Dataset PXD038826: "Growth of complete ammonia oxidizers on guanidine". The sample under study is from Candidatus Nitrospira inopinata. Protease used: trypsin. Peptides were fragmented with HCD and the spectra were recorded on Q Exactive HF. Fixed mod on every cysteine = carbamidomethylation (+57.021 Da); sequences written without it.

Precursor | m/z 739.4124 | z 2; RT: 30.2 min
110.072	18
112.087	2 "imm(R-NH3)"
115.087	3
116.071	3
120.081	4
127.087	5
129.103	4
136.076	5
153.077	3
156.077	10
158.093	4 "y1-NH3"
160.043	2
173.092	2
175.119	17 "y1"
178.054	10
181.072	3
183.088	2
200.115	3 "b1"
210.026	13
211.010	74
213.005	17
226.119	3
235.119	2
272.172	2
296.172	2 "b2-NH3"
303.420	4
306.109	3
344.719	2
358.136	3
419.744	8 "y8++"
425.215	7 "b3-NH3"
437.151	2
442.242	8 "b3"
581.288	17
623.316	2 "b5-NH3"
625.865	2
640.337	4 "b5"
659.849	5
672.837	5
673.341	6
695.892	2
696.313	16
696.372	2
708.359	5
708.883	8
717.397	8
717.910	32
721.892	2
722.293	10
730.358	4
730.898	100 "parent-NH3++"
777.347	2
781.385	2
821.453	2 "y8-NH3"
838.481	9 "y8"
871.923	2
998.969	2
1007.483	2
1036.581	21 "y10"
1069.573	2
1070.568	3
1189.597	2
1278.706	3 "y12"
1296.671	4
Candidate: [+43.0058]-RLEPTPPPITASR
Probability: 0.40